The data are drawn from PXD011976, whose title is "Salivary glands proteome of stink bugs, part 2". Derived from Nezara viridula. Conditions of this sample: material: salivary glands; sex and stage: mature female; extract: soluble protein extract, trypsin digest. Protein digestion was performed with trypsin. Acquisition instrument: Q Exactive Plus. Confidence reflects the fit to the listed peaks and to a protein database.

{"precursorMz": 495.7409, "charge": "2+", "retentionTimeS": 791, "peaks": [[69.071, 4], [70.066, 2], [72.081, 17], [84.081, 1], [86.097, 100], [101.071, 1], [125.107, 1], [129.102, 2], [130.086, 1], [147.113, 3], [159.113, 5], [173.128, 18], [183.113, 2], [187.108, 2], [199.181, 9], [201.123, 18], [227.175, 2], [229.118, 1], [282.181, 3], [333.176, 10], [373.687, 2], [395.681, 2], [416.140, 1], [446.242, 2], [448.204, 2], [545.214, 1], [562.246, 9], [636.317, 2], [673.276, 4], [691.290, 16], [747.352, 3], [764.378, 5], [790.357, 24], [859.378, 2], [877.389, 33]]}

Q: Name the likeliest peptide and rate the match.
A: ISVENDGEK [high, 99%]

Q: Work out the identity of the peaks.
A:
| m/z | ion |
|---|---|
| 147.113 | y1 |
| 333.176 | y3 |
| 448.204 | y4 |
| 562.246 | y5 |
| 691.290 | y6 |
| 790.357 | y7 |
| 395.681 | y7(2+) |
| 877.389 | y8 |
| 201.123 | b2 |
| 129.102 | y1-18 |
| 130.086 | y1-17 |
| 673.276 | y6-18 |
| 859.378 | y8-18 |
| 183.113 | b2-18 |
| 282.181 | b3-18 |
| 173.128 | a2 |
| 159.113 | int. SV-28 |
| 187.108 | int. SV |
| 229.118 | int. VE |
| 416.140 | int. ENDG |
| 72.081 | immonium V |
| 84.081 | immonium K-17 |
| 86.097 | immonium L/I |

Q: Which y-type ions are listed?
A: y1, y3, y4, y5, y6, y7 and y8.

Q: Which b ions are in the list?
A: b2.